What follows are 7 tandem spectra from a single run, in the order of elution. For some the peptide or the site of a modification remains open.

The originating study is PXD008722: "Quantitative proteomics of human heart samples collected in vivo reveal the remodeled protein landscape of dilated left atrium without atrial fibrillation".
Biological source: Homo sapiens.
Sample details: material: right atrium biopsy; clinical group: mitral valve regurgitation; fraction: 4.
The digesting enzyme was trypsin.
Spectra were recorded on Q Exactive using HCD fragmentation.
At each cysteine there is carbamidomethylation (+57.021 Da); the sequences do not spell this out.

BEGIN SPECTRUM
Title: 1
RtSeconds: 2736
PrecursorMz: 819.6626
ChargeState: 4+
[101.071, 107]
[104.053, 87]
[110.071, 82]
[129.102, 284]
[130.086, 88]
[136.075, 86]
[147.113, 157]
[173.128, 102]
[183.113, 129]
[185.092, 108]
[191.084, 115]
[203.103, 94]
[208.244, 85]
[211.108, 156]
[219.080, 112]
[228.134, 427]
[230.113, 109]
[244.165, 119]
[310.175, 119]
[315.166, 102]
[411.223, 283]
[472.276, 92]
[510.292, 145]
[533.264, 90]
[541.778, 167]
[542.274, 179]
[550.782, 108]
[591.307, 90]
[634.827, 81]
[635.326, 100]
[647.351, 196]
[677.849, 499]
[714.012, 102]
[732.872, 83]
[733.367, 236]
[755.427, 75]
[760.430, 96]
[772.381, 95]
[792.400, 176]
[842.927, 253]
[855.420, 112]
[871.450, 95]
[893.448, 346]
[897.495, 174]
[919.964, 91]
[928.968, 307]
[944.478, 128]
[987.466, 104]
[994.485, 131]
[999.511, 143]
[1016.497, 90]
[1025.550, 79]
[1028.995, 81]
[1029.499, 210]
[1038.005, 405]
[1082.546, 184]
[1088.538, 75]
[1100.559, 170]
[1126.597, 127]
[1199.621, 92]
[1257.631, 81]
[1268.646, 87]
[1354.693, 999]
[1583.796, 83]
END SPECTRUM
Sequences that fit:
- LNSEGKLEQTVSMATTTQPMTQHLHVTYK at M+2 [very high, 99%]
Molecular formula: C140H229N39O47S2 | Observed mass: 3274.621 Da (M+2 peak)
Identified fragments:
- y11, 1354.69
- y11++, 677.85
- b2, 228.13
- y18++, 1038.01
- y15++, 893.45
- y16++, 928.97
- y1-H2O, 129.10
- y3, 411.22
- y14++, 842.93
- y12-NH3++, 733.37
- y18-NH3++, 1029.50
- y5, 647.35
- b10-H2O, 1082.55
- b10-NH3++, 542.27
- y13++, 792.40
- y7, 897.50
- b10, 1100.56
- b10-H2O++, 541.78
- y1, 147.11
- b2-NH3, 211.11
- y4, 510.29
- b9, 999.51
- y17++, 994.49
- y9, 1126.60
- y2, 310.18
- int SM-CO, 191.08
- int SM, 219.08
- int QT, 230.11
- int TT-H2O, 185.09
- b10++, 550.78
- Imm-Q, 101.07
- b3, 315.17
- b12-H2O++ isotope, 635.33
- y6, 760.43
- b8, 871.45
- int TT, 203.10
- b11, 1199.62
- y16-H2O++, 919.96
- b11-H2O++, 591.31
- y1-NH3, 130.09
- Imm-M, 104.05
- b12-H2O, 1268.65
- Imm-Y, 136.08
- y13, 1583.80
- y12-H2O++, 732.87
- Imm-H, 110.07
- y10, 1257.63
- y18-H2O++, 1029.00
- b12-H2O++, 634.83
- y8, 1025.55

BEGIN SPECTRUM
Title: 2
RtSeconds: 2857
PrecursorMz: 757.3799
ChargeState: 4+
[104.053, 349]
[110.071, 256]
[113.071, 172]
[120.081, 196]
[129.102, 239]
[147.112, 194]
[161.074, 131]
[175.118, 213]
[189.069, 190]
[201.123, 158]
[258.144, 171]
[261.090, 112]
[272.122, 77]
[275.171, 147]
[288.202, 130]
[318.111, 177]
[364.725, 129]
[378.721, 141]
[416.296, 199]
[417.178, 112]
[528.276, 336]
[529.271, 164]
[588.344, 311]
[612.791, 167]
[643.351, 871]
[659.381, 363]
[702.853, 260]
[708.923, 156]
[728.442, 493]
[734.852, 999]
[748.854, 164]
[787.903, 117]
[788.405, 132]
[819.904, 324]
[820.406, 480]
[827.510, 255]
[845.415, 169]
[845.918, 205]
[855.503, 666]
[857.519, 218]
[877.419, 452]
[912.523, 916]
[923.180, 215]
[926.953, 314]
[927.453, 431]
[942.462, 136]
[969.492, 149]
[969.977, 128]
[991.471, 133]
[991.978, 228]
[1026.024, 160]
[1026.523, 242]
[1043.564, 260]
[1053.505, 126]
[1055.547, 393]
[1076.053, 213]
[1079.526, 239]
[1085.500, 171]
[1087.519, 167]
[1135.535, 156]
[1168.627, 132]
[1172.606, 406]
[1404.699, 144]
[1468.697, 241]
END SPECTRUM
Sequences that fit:
- VRSGVSGIVGMEVDGLPFHNTHAEM(+15.99)IQK at M+2 [high, 95%]
Molecular formula: C130H210N38O41S2 | Observed mass: 3025.490 Da (M+2 peak)
Identified fragments:
- y12++, 734.85
- b10, 912.52
- b7, 643.35
- b9, 855.50
- y14++ isotope, 820.41
- y15++, 877.42
- y16++ isotope, 927.45
- b12, 1172.61
- Imm-M, 104.05
- y14++, 819.90
- y16++, 926.95
- y12-CH4SO++, 702.85
- b11, 1043.56
- Imm-H, 110.07
- a9, 827.51
- b20++, 1026.52
- y12, 1468.70
- y1-H2O, 129.10
- y17++ isotope, 991.98
- y15-CH4SO++ isotope, 845.92
- b2-NH3++, 120.08
- y1, 147.11
- int GM, 189.07
- int GME, 318.11
- y2-NH3, 258.14
- y19++, 1085.50
- y15-CH4SO++, 845.42
- y10++, 612.79
- y9, 1087.52
- b19++, 969.49
- y2, 275.17
- y12-CH4SO, 1404.70
- b8++, 378.72
- y17++, 991.47
- y14-CH4SO++ isotope, 788.41
- int GM-CO, 161.07
- y19-CH4SO++, 1053.51
- y14-CH4SO++, 787.90
- int VGME, 417.18
- int ME, 261.09
- int VDG, 272.12

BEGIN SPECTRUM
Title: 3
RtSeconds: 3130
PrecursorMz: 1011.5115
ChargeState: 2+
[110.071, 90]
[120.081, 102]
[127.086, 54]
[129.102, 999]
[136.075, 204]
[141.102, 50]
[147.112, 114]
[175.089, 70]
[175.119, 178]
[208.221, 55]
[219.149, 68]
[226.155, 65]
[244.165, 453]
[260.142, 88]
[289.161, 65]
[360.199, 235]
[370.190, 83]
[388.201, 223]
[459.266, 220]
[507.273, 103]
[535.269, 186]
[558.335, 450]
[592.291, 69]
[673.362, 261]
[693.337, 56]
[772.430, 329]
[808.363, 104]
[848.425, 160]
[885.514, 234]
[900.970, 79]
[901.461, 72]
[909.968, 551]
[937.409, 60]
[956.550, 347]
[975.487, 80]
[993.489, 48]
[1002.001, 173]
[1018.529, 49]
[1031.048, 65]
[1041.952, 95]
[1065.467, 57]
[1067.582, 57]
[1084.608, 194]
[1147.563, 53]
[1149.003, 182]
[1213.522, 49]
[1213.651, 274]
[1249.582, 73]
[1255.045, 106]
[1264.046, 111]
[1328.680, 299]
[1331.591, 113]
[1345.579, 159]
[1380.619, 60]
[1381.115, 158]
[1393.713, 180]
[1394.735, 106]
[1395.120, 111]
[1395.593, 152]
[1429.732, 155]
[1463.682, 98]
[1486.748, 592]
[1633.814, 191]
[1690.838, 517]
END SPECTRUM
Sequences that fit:
- AMKGFGTDEQAIVDVVANR at M+1 [very high, 99%]
Molecular formula: C86H141N25O29S | Observed mass: 2021.008 Da (M+1 peak)
Identified fragments:
- y14, 1486.75
- y17++, 909.97
- y16, 1690.84
- y5, 558.34
- y9, 956.55
- y7, 772.43
- y12, 1328.68
- y11, 1213.65
- y6, 673.36
- y3, 360.20
- y8, 885.51
- b4, 388.20
- y4, 459.27
- y10, 1084.61
- y15, 1633.81
- b5, 535.27
- y1, 175.12
- precursor-H2O++, 1002.00
- y13, 1429.73
- b8, 808.36
- a5, 507.27
- Imm-F, 120.08
- b14, 1463.68
- int MK, 260.14
- b4-H2O, 370.19
- y18++, 975.49
- y17-H2O++, 900.97
- b12, 1249.58
- y17-NH3++, 901.46
- a2, 175.09
- b6, 592.29
- y2, 289.16
- b9, 937.41
- y10-NH3, 1067.58
- b10, 1065.47
- b7, 693.34

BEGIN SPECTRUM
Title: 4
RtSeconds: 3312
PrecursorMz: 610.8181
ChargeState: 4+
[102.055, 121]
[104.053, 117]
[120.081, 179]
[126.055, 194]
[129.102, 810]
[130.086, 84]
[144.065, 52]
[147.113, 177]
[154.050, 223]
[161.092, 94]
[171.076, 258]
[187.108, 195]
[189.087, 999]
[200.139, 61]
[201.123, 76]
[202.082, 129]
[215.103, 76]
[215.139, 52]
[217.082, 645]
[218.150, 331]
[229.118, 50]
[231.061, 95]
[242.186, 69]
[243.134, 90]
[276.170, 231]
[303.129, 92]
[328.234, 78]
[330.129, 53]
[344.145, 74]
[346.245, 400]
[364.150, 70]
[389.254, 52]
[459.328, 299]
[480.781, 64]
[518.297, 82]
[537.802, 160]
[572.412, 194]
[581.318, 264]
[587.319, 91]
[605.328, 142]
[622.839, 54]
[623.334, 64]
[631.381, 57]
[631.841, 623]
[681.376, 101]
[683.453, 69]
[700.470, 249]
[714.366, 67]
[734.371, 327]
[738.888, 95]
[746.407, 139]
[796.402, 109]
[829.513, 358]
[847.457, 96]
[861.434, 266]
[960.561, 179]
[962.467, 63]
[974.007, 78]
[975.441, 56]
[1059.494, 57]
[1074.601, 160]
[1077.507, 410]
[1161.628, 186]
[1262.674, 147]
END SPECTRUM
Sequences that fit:
- SEFKLELDDVTSNMEQIIKAK at M+2 [very high, 99%]
Molecular formula: C106H176N26O37S | Observed mass: 2439.243 Da (M+2 peak)
Identified fragments:
- a2, 189.09
- y1-H2O, 129.10
- b2, 217.08
- y11++, 631.84
- b9, 1077.51
- y3, 346.25
- y7, 829.51
- y2, 218.15
- b6, 734.37
- y4, 459.33
- y10++, 581.32
- y6, 700.47
- int FK, 276.17
- int DV-CO, 187.11
- y5, 572.41
- y10, 1161.63
- y8, 960.56
- Imm-F, 120.08
- y1, 147.11
- y9++, 537.80
- y9, 1074.60
- y11, 1262.67
- b5, 605.33
- int SN, 202.08
- Imm-E, 102.06
- Imm-M, 104.05
- y14++, 796.40
- y12++, 681.38
- b7, 847.46
- int DD, 231.06
- y13++, 738.89
- int TSN, 303.13
- b5-H2O, 587.32
- int LE, 243.13
- y1-NH3, 130.09
- int EFKL, 518.30
- y17++, 974.01
- y3-H2O, 328.23
- int DV, 215.10
- y2-NH3, 201.12
- int LDD, 344.15
- b3, 364.15
- int KL, 242.19
- y11-NH3++, 623.33
- y8++, 480.78
- y2-H2O, 200.14
- b9-H2O, 1059.49
- y11-H2O++, 622.84
- int DDV, 330.13
- int LE-CO, 215.14
- int FKL, 389.25
- int LD, 229.12

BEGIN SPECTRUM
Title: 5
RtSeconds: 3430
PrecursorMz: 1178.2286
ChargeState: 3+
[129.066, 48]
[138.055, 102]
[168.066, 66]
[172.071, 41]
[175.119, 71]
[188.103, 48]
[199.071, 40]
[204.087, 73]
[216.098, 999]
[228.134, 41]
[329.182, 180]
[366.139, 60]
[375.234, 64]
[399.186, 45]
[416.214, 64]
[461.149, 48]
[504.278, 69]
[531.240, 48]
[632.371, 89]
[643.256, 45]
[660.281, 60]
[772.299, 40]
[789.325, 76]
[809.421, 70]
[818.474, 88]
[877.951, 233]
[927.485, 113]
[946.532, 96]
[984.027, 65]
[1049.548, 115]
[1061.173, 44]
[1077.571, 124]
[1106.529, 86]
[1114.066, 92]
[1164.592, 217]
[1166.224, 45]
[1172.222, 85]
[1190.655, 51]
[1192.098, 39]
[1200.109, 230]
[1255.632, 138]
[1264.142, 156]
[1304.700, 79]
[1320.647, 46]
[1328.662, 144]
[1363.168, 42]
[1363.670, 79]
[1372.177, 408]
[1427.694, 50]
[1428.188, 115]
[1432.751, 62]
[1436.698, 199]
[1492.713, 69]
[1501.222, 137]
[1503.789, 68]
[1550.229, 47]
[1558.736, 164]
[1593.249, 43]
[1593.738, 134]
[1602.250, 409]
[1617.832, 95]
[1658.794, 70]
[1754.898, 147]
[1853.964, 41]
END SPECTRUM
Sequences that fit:
- TNISDEESEQATEMLVHNAQNLMQSVKETVR at M+1 [very high, 99%]
Molecular formula: C144H239N43O56S2 | Observed mass: 3531.664 Da (M+1 peak)
Identified fragments:
- b2, 216.10
- y28++, 1602.25
- y24++, 1372.18
- y15++, 877.95
- y21++, 1200.11
- y20++, 1164.59
- y25++, 1436.70
- b3, 329.18
- y27++, 1558.74
- y22++, 1264.14
- y15, 1754.90
- y23++, 1328.66
- y22-NH3++, 1255.63
- y26++, 1501.22
- y28-NH3++, 1593.74
- y9, 1077.57
- y18++, 1049.55
- y25-NH3++, 1428.19
- y16++, 927.49
- y8, 946.53
- y14, 1617.83
- y19++, 1114.07
- y5, 632.37
- y7, 818.47
- precursor-NH3+++, 1172.22
- y11, 1304.70
- y24-NH3++, 1363.67
- b7, 789.33
- y1, 175.12
- y29++, 1658.79
- y14++, 809.42
- y4, 504.28
- y26-NH3++, 1492.71
- y13, 1503.79
- y17++, 984.03
- b4, 416.21
- y3, 375.23
- y12, 1432.75
- b6, 660.28
- y10, 1190.66
- y25-H2O++, 1427.69
- a2, 188.10
- int SDEE, 461.15
- b5, 531.24
- y27-NH3++, 1550.23
- b4-NH3, 399.19
- b6-NH3, 643.26
- y28-H2O++, 1593.25
- y24-H2O++, 1363.17
- int NI, 228.13
- y16, 1853.96
- b7-NH3, 772.30
- b2-NH3, 199.07

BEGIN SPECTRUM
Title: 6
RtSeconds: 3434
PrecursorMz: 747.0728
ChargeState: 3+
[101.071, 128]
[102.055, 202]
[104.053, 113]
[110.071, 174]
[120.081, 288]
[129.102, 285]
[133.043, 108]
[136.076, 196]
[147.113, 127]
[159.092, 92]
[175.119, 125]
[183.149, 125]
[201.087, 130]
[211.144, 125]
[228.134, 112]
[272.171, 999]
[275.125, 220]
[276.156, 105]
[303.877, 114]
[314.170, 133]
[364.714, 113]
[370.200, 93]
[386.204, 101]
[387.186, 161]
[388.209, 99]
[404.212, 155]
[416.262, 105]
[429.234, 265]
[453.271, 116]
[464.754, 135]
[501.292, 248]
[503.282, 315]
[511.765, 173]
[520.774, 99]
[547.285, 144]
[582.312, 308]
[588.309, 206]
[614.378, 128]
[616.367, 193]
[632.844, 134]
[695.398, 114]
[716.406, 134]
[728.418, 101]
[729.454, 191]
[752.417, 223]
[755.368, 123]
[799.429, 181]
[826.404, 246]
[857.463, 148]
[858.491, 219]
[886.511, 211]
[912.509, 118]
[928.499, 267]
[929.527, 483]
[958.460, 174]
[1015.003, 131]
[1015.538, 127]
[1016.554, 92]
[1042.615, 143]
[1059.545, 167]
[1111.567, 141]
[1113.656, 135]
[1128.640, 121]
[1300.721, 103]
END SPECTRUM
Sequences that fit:
- (+27.99)-REVENVAITALEGLKGDLAGR [moderate, 75%]
Observed mass: 2238.197 Da
Identified fragments:
- b7, 826.40
- y9, 886.51
- y6, 588.31
- Imm-E, 102.06
- b9-H2O++, 511.77
- b10-H2O++, 547.29
- b10, 1111.57
- y7, 716.41
- y1, 175.12
- b6, 755.37
- y11, 1128.64
- y4, 416.26
- y13, 1300.72
- b9++, 520.77

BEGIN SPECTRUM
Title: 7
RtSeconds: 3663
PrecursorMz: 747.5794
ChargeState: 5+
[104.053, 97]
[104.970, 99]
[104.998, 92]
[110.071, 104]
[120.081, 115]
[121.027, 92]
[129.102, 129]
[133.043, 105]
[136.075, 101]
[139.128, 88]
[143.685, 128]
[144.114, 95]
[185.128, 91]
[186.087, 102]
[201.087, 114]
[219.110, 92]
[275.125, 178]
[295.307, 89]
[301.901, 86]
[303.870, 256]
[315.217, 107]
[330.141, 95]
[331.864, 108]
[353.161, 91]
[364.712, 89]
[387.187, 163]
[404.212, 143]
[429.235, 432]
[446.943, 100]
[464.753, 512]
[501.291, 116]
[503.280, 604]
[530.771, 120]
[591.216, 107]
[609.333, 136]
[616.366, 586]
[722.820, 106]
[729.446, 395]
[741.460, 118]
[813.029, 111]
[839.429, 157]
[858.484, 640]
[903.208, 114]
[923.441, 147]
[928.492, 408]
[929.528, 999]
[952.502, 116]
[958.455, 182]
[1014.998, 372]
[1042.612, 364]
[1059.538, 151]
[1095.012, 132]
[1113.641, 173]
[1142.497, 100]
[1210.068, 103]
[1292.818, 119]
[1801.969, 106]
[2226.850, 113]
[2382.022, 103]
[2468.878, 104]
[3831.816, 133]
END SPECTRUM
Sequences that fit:
- HHLIINEAMLEDAGHYALCTSGGQALAELIVQEK at M+2 [very high, 99%]
Molecular formula: C162H259N45O52S2 | Observed mass: 3732.861 Da (M+2 peak)
Identified fragments:
- y8, 929.53
- y7, 858.48
- y4, 503.28
- y5, 616.37
- b8++, 464.75
- b7++, 429.24
- b8, 928.49
- y6, 729.45
- b18++, 1015.00
- y9, 1042.61
- b17++, 958.46
- b2, 275.13
- y10, 1113.64
- y3-NH3, 387.19
- b9, 1059.54
- y3, 404.21
- b19++, 1095.01
- y1-H2O, 129.10
- b4, 501.29
- int EA, 201.09
- Imm-C(cam), 133.04
- Imm-H, 110.07
- int GQ, 186.09
- Imm-Y, 136.08
- Imm-M, 104.05
- int SGGQ, 330.14
- int AL, 185.13
- b6++, 364.71